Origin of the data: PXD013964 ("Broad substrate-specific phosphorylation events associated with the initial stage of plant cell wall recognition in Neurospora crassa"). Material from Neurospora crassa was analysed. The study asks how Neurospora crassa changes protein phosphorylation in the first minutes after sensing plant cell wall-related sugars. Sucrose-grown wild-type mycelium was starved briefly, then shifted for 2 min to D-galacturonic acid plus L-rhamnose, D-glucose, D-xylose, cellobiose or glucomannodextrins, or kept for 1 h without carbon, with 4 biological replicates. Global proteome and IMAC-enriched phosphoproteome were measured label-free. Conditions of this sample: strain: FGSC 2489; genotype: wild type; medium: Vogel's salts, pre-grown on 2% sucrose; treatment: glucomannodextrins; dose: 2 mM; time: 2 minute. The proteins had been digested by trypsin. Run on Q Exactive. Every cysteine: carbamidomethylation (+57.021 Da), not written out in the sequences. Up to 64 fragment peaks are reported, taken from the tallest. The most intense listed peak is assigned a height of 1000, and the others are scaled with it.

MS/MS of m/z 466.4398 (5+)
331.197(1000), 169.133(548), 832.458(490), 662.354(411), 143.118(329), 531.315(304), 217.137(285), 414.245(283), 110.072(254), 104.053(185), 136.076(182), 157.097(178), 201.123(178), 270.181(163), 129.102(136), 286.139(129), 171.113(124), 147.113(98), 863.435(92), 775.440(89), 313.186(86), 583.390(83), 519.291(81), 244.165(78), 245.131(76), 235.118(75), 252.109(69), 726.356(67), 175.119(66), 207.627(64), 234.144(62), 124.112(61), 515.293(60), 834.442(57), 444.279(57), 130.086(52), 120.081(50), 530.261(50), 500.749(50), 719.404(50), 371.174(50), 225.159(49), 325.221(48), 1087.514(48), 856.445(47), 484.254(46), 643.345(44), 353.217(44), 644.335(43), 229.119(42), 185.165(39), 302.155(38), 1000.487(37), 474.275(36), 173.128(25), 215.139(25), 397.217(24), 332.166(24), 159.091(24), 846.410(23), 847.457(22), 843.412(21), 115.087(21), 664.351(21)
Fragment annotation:
y3 +PQR[Methyl] 414.245
y3^2 207.627
y4 +T 515.293
y7 +GYQ 863.435
y8 +H 1000.487
y8^2 500.749
y9 +S 1087.514
y13^2 726.356
b2 +LM 245.131
b3 +G 302.155
b5 +LD 530.261
b6 +L 643.345
b16^2 843.412
y3-NH3 397.217
y7-NH3 846.410
a2 217.137
internal HGG 252.109
internal GLD 286.139
M immonium 104.053
H immonium 110.072
Y immonium 136.076
Possible sequences: {"LMGLDLPHGGHLSHGYQTPQR[Methyl]": "low"}
Precursor neutral mass: 2327.163 Da